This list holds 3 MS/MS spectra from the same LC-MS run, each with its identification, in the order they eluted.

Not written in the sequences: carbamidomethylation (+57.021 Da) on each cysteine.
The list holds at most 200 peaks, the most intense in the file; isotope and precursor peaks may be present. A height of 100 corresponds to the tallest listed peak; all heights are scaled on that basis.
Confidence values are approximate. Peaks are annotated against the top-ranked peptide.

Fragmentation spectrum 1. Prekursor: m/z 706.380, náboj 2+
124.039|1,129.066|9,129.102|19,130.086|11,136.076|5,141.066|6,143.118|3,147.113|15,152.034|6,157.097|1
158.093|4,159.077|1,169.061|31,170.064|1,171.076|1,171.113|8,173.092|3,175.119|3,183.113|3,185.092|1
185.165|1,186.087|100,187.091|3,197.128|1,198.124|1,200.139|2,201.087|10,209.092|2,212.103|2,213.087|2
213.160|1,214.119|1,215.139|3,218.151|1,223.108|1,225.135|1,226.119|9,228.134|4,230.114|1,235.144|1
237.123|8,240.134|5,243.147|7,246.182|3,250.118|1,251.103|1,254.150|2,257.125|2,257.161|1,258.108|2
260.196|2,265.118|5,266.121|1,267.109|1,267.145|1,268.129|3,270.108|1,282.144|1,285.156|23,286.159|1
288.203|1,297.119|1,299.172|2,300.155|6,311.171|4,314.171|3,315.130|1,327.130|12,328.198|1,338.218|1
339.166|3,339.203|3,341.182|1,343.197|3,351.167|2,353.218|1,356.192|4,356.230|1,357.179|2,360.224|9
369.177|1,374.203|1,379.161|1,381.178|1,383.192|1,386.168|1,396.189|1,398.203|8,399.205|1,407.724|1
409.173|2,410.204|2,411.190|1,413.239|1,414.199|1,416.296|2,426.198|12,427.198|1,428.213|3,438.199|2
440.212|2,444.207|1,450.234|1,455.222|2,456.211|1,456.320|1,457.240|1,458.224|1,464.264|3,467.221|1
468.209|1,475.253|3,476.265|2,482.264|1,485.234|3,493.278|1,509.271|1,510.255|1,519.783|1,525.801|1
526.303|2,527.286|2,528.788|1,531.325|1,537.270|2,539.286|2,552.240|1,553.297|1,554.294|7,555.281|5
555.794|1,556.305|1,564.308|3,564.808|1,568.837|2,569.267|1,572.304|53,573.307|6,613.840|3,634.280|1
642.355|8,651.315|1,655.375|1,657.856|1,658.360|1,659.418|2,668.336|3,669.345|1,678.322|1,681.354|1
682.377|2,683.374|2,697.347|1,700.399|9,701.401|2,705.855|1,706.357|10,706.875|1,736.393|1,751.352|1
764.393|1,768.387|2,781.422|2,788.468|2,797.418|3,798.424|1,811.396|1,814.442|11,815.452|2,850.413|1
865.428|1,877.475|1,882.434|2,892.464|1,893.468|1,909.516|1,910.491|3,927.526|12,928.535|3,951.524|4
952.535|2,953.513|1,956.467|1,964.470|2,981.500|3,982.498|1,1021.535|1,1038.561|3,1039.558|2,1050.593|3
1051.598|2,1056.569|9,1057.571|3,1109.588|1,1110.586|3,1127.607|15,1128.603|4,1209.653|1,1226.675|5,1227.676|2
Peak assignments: y1-H2O (129.102), y1-NH3 (130.086), internal-VA-CO (143.118), y1 (147.113), a2 (158.093), b2-NH3 (169.061), b2-NH3 isotope (170.064), internal-VA (171.113), internal-AE-CO (173.092), internal-PD-CO (185.092), b2 (186.087), b2 isotope (187.091), internal-QV-CO (200.139), internal-AE (201.087), internal-PD (213.087), internal-NV (214.119), internal-QV (228.134), internal-NK (243.147), y2 (246.182), a3 (257.161), b3-H2O (267.145), b3-NH3 (268.129), internal-VAE-H2O (282.144), b3 (285.156), b3 isotope (286.159), internal-QVA (299.172), internal-VAE (300.155), internal-AEL (314.171), internal-PDN (327.130), a4 (328.198), b4-NH3 (339.166), internal-KPD (341.182), y3-NH3 (343.197), b4 (356.192), internal-LNK (356.230), internal-ELN (357.179), y3 (360.224), y7++ (407.724), internal-VAEL (413.239), internal-PDNV (426.198), internal-PDNV isotope (427.198), internal-QVAE (428.213), internal-NKPD (455.222), y4-H2O (457.240), y4-NH3 (458.224), y8++ (464.264), b5-H2O (467.221), b5-NH3 (468.209), y4 (475.253), b5 (485.234), y9-H2O++ (519.783), y9++ (528.788), y5-H2O (554.294), y5-NH3 (555.281), y10-NH3++ (555.794), y10++ (564.308), y10++ isotope (564.808), y5 (572.304), y5 isotope (573.307), y11++ (613.840), y6 (700.399), y6 isotope (701.401), y7-NH3 (797.418), y7-NH3 isotope (798.424), y7 (814.442), y7 isotope (815.452), y8-H2O (909.516), y8 (927.526), y8 isotope (928.535), y9-H2O (1038.561), y9-H2O isotope (1039.558), y9 (1056.569), y9 isotope (1057.571), y10-H2O (1109.588), y10-NH3 (1110.586), y10 (1127.607), y10 isotope (1128.603), y11-NH3 (1209.653), y11 (1226.675), y11 isotope (1227.676)
First choice: GQVAELNKPDNVK (0.99)
Mods: none; Bond coverage: 11 of 12; Residues the ladder does not order: G1-Q2

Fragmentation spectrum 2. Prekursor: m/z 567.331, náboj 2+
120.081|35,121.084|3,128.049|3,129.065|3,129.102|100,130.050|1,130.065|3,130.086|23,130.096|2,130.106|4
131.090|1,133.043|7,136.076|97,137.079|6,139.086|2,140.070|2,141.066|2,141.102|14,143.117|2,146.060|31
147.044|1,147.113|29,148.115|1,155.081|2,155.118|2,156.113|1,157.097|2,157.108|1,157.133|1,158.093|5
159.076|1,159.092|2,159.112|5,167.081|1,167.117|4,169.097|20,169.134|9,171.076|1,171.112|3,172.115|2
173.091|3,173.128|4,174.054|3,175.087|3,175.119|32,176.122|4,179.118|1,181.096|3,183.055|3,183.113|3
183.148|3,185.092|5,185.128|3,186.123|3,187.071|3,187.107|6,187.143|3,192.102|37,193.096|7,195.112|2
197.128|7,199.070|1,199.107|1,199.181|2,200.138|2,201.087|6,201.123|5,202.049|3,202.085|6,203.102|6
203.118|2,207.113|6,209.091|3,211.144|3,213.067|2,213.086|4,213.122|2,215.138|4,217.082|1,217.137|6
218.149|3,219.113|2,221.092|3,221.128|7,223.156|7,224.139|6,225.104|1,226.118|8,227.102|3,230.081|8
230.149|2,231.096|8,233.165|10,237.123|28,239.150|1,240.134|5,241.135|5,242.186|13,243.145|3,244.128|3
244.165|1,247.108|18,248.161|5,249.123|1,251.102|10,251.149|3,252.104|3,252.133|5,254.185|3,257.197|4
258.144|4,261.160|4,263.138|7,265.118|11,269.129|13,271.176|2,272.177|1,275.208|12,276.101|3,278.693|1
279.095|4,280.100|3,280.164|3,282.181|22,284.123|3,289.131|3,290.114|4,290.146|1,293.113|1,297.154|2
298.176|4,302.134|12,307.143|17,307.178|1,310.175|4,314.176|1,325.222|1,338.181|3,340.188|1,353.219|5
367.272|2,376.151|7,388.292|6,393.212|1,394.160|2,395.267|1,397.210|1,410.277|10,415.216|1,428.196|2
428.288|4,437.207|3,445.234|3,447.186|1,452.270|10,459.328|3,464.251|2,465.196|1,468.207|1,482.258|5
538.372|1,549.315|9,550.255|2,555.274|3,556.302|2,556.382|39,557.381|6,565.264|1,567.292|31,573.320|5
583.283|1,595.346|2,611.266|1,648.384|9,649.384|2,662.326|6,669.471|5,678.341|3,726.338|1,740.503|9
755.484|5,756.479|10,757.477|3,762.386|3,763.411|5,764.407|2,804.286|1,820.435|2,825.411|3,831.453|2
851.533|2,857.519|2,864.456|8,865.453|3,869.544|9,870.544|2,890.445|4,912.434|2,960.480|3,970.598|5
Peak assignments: y1-H2O (129.102), y1-NH3 (130.086), y1-NH3 isotope (131.090), imm(Y) (136.076), imm(Y) isotope (137.079), y1 (147.113), y1 isotope (148.115), a2 (237.123), b2-H2O (247.108), y2-H2O (257.197), b2 (265.118), y2 (275.208), y5++ (278.693), internal-ALP (282.181), internal-TEA-H2O (284.123), internal-TEA (302.134), internal-ALPA (353.219), b3-H2O (376.151), y3 (388.292), b3 (394.160), internal-LPAL (395.267), internal-PALK (410.277), internal-TEAL (415.216), b4-H2O (447.186), y4 (459.328), b4 (465.196), y5 (556.382), y5 isotope (557.381), y6 (669.471), y7 (740.503), y8-H2O (851.533), y8 (869.544), y8 isotope (870.544), y9 (970.598)
First choice: YTEALPALKK (0.99)
Mods: none; Bond coverage: 9 of 9; Residues the ladder does not order: none

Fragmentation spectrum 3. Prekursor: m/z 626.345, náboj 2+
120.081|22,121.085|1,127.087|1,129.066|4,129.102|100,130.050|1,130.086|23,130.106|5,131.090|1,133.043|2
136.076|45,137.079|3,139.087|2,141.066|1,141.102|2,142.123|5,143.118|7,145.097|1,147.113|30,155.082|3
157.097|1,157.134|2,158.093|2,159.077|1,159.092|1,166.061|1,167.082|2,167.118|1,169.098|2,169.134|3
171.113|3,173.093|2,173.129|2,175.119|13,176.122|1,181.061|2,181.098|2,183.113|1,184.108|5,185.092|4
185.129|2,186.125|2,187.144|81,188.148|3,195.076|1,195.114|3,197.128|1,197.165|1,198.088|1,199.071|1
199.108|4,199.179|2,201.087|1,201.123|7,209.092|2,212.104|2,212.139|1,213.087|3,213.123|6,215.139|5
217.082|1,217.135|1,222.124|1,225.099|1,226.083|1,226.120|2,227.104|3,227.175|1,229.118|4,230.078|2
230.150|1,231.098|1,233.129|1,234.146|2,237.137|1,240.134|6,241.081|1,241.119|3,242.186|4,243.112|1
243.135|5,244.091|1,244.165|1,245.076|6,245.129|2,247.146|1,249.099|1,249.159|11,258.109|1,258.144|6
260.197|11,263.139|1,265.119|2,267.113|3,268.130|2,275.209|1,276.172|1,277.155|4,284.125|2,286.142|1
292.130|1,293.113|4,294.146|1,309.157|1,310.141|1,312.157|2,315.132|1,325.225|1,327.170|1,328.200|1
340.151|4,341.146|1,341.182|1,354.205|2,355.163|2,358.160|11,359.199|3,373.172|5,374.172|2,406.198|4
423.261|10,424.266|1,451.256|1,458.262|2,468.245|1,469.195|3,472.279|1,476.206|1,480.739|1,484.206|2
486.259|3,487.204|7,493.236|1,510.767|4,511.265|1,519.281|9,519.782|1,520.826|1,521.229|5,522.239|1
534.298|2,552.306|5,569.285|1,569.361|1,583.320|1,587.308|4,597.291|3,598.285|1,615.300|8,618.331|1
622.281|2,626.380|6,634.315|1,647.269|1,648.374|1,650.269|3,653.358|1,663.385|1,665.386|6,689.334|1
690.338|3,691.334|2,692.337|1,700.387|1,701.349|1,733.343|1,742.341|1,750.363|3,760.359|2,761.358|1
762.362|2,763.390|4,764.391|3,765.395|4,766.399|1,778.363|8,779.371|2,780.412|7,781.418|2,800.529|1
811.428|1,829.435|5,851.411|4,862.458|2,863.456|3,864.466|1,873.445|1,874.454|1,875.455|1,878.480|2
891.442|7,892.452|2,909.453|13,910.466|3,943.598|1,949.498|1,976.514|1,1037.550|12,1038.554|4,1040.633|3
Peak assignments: y1-H2O (129.102), y1-NH3 (130.086), y1-H2O isotope (130.106), y1-NH3 isotope (131.090), imm(Y) (136.076), imm(Y) isotope (137.079), y1 (147.113), a2 (187.144), a2 isotope (188.148), b2-H2O (197.128), internal-DI-CO (201.123), b2 (215.139), internal-ED-CO (217.082), internal-DI (229.118), internal-KE-CO (230.150), internal-KE-H2O (240.134), y2-H2O (242.186), internal-IE (243.135), internal-ED (245.076), internal-YL-CO (249.159), internal-KE (258.144), y2 (260.197), internal-EY-CO (265.119), internal-YL (277.155), internal-EY (293.113), b3-H2O (325.225), internal-EDI-H2O (340.151), internal-KED-H2O (355.163), internal-EDI (358.160), internal-KED (373.172), internal-KED isotope (374.172), internal-IEY (406.198), y3 (423.261), y3 isotope (424.266), b4 (472.279), internal-IKED (486.259), internal-EDIE (487.204), y8-NH3++ (510.767), y8-NH3++ isotope (511.265), y8++ (519.281), y8++ isotope (519.782), y4-H2O (534.298), y4 (552.306), b5-H2O (569.285), b5 (587.308), y5 (665.386), b6 (700.387), y6-NH3 (763.390), y6-NH3 isotope (764.391), y6 (780.412), y6 isotope (781.418), b7-H2O (811.428), b7 (829.435), y7-H2O (891.442), y7-H2O isotope (892.452), y7 (909.453), y8 (1037.550), y8 isotope (1038.554)
First choice: TIKEDIEYLK (0.99)
Mods: none; Bond coverage: 8 of 9; Residues the ladder does not order: T1-I2

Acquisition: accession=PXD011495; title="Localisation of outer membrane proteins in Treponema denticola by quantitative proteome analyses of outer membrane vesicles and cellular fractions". Taxonomy: Treponema denticola ATCC 35405. The sample: strain: ATCC 35405. enzyme=trypsin. Recorded on Q Exactive.